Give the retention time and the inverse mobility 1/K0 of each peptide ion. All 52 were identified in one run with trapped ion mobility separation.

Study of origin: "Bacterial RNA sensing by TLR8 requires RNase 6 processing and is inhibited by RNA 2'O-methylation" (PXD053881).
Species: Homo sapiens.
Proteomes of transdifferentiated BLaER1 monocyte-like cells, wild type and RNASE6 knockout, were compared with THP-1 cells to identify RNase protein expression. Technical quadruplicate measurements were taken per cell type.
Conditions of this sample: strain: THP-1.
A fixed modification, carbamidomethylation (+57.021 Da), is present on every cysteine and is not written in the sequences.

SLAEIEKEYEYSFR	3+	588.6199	68.3	0.834
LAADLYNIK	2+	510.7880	44.1	0.828
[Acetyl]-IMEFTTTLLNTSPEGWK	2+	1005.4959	94.5	1.164
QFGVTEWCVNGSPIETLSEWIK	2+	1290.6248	93.4	1.317
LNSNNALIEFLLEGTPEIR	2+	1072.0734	93.1	1.209
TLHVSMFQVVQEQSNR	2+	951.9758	59.1	1.119
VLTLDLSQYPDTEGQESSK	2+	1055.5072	66.1	1.181
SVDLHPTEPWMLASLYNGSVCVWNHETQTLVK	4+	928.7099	88.5	1.094
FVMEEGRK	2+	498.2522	9.1	0.816
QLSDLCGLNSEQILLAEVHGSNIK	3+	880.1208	78.9	1.080
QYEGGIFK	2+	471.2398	27.0	0.815
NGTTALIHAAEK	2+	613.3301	18.1	0.941
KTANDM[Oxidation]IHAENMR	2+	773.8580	7.2	1.007
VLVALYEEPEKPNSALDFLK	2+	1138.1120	79.7	1.314
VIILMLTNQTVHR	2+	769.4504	62.5	1.070
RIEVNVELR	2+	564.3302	33.4	0.911
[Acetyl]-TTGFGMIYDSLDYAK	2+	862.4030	85.6	1.109
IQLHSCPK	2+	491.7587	7.0	0.808
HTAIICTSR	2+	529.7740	8.1	0.859
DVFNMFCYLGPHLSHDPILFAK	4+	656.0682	89.0	0.884
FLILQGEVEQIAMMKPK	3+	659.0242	82.5	0.906
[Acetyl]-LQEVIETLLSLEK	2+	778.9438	95.4	1.053
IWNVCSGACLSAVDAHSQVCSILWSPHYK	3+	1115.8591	78.3	1.262
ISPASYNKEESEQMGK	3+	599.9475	17.4	0.818
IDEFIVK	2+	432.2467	40.1	0.778
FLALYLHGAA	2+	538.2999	65.9	0.868
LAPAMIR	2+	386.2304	28.2	0.755
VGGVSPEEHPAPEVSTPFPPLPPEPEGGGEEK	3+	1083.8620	68.4	1.029
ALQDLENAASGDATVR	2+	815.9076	49.3	1.039
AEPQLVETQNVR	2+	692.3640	28.4	0.968
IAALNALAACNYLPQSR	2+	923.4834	73.9	1.107
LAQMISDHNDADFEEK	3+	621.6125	36.4	0.850
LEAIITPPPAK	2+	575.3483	43.2	0.890
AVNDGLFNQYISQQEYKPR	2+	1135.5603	64.3	1.308
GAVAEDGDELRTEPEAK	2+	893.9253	20.7	1.088
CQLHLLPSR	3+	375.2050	30.6	0.745
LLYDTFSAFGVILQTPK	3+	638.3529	91.1	0.947
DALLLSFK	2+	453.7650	69.8	0.788
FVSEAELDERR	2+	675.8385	23.1	0.984
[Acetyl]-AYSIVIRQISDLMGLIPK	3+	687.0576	90.7	0.861
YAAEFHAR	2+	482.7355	9.9	0.829
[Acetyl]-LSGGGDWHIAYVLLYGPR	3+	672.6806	89.1	0.921
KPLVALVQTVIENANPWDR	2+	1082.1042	89.4	1.249
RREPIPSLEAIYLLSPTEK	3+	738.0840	75.1	0.900
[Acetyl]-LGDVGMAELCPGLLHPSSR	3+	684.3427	76.8	0.929
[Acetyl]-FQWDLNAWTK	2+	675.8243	90.7	0.944
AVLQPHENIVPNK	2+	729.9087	26.6	0.999
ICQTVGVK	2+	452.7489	10.0	0.787
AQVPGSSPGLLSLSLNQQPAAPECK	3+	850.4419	72.4	0.970
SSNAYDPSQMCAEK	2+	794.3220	23.3	0.994
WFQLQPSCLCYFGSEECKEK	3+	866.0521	77.1	1.054
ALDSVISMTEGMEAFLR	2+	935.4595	92.0	1.137